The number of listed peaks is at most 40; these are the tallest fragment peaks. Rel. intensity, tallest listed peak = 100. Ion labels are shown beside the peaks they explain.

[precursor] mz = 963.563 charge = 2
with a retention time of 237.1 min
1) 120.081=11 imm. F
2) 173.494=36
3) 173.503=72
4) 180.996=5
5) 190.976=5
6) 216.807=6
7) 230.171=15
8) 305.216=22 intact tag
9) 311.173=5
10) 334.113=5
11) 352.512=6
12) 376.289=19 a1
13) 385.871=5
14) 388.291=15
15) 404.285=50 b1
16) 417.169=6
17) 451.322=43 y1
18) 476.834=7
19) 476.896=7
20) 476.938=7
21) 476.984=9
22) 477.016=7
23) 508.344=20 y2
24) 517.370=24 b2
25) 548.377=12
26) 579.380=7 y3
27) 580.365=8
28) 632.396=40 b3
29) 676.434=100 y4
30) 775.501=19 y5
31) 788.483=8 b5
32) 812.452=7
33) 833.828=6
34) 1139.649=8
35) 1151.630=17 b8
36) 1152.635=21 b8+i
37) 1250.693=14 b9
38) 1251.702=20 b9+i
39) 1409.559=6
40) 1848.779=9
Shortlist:
1) [TMTpro]-VLN[Deamidated]GVSFEVPAGK[TMTpro] (0.99)
PTMs: a TMTpro tag on the N-terminus, deamidation on N3 and a TMTpro tag on K13 | Chemical formula: C76[13C]14H146N16[15N]4O25 | Calculated monoisotopic mass: 1925.1119 Da | Explained intensity: 61% | Cleavages seen: 9 of 12 | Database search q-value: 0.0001 | Protein: Iron-sulfur clusters transporter ABCB7, mitochondrial (Abcb7, Q61102) | Precursor neutral mass: 1925.111 Da | Residues the ladder does not order: G4-V5, S6-E8

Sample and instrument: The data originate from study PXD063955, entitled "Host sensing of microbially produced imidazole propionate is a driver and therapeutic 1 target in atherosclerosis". The sample is from Mus musculus. The study tests whether the microbial metabolite imidazole propionate (ImP) drives atherosclerosis through the imidazoline-1 receptor in myeloid cells. Mouse bone marrow-derived macrophages and embryonic fibroblasts were treated in vitro with or without ImP (10 µM), with or without the receptor antagonist AGN192403, for 3 h, then analysed by proteomics and phosphoproteomics. For digestion, trypsin was used. Fragment spectra were generated by HCD and measured on Orbitrap Fusion.